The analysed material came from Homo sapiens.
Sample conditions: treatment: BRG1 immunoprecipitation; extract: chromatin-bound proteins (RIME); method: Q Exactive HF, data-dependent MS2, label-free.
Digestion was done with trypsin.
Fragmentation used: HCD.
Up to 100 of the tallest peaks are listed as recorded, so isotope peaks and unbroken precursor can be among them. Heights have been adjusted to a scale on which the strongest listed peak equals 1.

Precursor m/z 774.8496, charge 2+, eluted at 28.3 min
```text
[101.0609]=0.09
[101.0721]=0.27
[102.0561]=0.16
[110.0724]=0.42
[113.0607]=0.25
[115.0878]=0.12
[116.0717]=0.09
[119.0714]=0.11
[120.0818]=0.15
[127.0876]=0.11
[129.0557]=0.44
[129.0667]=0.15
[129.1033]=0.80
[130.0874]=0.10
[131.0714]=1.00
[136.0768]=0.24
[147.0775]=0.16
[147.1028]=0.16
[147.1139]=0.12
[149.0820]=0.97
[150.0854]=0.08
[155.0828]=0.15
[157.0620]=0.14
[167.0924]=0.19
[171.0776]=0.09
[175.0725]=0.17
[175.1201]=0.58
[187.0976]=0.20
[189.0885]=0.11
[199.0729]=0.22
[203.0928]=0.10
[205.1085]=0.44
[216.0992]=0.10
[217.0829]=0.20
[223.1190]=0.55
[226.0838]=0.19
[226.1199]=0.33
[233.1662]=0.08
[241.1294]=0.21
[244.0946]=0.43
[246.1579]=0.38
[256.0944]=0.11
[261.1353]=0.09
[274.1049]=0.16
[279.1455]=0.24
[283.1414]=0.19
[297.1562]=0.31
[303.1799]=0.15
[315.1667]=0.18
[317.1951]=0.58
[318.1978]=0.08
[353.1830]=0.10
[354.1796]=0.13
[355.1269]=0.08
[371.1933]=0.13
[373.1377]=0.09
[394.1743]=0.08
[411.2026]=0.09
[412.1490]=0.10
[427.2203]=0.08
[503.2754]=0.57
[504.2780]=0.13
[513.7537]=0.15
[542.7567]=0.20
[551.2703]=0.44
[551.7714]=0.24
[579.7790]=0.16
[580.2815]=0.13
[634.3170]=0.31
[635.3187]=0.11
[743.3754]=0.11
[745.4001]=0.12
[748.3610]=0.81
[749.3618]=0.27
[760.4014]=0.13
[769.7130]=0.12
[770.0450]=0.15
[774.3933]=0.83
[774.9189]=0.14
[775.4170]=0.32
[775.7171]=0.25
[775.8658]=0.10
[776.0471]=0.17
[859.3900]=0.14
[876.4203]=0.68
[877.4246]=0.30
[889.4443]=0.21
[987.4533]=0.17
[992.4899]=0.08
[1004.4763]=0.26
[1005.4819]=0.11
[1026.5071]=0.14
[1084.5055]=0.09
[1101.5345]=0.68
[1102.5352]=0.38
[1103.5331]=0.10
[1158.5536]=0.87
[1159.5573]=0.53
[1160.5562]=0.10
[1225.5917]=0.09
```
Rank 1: SSSEGPQQNMWAAR
Confidence: 99%
Could also be: none
Theoretical neutral mass: 1547.6787 Da | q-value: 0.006 | Protein match: AT-rich interactive domain-containing protein 1B (ARID1B, Q8NFD5) | Position in protein: 1525-1538 | Protein's organism: Homo sapiens | Observed mass: 1547.685 Da | Peptide ends: one end was not made by the enzyme | Residues the ladder does not order: S3-E4
Fragment annotation: 101.07 -> Imm-Q, 102.06 -> Imm-E, 147.08 -> a2, 157.06 -> b2-H2O, 175.07 -> b2, 175.12 -> y1, 244.09 -> b3-H2O, 246.16 -> y2, 256.09 -> internal-SEG-H2O, 274.10 -> internal-SEG, 283.14 -> internal-GPQ, 317.20 -> y3, 318.20 -> y3 M+1, 354.18 -> internal-PQQ, 373.14 -> b4-H2O, 411.20 -> internal-GPQQ, 503.28 -> y4, 504.28 -> y4 M+1, 542.76 -> y9-NH3(2+), 551.27 -> y9(2+), 551.77 -> y9(2+) M+1, 579.78 -> y10(2+), 580.28 -> y10(2+) M+1, 634.32 -> y5, 635.32 -> y5 M+1, 748.36 -> y6, 749.36 -> y6 M+1, 859.39 -> y7-NH3, 876.42 -> y7, 877.42 -> y7 M+1, 987.45 -> y8-NH3, 1004.48 -> y8, 1005.48 -> y8 M+1, 1084.51 -> y9-NH3, 1101.53 -> y9, 1102.54 -> y9 M+1, 1103.53 -> y9 M+2, 1158.55 -> y10, 1159.56 -> y10 M+1, 1160.56 -> y10 M+2